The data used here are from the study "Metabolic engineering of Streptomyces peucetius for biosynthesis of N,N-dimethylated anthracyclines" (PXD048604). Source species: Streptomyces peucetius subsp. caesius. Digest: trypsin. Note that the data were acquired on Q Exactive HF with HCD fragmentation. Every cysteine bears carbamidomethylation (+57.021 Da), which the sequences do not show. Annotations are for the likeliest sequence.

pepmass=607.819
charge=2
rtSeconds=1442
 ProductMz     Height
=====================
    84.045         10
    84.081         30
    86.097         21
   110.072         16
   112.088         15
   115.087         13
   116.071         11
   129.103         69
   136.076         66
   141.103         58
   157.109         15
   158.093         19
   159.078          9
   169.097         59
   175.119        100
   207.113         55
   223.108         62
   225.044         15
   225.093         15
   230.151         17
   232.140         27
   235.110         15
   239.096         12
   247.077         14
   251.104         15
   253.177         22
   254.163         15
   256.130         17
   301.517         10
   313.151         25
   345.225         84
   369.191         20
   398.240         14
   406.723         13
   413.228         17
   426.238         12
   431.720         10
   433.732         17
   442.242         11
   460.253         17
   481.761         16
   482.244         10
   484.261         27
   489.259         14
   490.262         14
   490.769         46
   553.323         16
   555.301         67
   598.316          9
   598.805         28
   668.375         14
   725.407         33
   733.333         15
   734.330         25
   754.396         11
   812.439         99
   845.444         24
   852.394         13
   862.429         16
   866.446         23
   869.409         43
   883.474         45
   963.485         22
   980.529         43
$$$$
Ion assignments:
mz,ion
175.12,y1 +R
413.23,y3 +TH
484.26,y4 +A
555.30,y5 +A
725.41,y7 +GI
812.44,y8 +S
406.72,y8 2+
883.47,y9 +A
442.24,y9 2+
980.53,y10 +P
490.77,y10 2+
235.11,b2 +AY
157.11,y1-H2O
158.09,y1-NH3
866.45,y9-NH3
433.73,y9-NH3 2+
481.76,y10-H2O 2+
207.11,a2
141.10,internal PA-CO
159.08,internal AS
169.10,internal PA
256.13,internal PAS
313.15,internal PASG
426.24,internal PASGI
86.10,immonium L/I
110.07,immonium H
112.09,immonium R-NH3
136.08,immonium Y
Top hit: AYPASGIAATHR
P(correct): 0.99
Molecular formula: C53H83N17O16
Monoisotopic mass: 1213.6204 Da
Matched intensity: 55%
Cleavages seen: 8 of 11
From protein: Glutamate synthase large subunit (gltB, A0ABY6I6H1)
Neutral mass: 1213.623 Da
Order taken from the database: A1-Y2, G6-I7, T10-H11